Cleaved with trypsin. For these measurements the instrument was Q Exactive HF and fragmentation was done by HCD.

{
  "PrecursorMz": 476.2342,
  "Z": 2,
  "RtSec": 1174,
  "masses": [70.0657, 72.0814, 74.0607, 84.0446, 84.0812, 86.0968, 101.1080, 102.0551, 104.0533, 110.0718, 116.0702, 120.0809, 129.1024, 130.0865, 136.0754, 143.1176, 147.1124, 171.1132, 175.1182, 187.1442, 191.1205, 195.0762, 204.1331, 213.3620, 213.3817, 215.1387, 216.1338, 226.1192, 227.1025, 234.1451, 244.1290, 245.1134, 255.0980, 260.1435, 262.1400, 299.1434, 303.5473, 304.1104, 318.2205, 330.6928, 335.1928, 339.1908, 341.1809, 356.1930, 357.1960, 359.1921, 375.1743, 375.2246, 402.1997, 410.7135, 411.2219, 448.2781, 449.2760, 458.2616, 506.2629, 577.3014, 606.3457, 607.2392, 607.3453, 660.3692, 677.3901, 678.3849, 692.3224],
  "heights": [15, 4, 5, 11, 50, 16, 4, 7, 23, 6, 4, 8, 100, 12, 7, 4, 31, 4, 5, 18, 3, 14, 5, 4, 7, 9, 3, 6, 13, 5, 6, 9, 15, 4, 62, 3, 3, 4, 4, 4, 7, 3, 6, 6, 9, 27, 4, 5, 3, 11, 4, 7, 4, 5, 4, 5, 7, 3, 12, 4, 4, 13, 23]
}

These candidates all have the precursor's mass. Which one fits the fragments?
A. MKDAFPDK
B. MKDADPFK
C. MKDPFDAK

Option A. Count the b and y ions that match: 9 for A, 7 for B and 6 for C.

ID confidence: high
Fragment matches:
147.1124 → y1 +K
262.1400 → y2 +D
359.1921 → y3 +P
506.2629 → y4 +F
577.3014 → y5 +A
692.3224 → y6 +D
410.7135 → y7++ +K
260.1435 → b2 +MK
375.1743 → b3 +D
129.1024 → y1-H2O
130.0865 → y1-NH3
244.1290 → y2-H2O
245.1134 → y2-NH3
341.1809 → y3-H2O
402.1997 → y7-NH3++
70.0657 → imm. P
84.0812 → imm. K-NH3
101.1080 → imm. K
104.0533 → imm. M
120.0809 → imm. F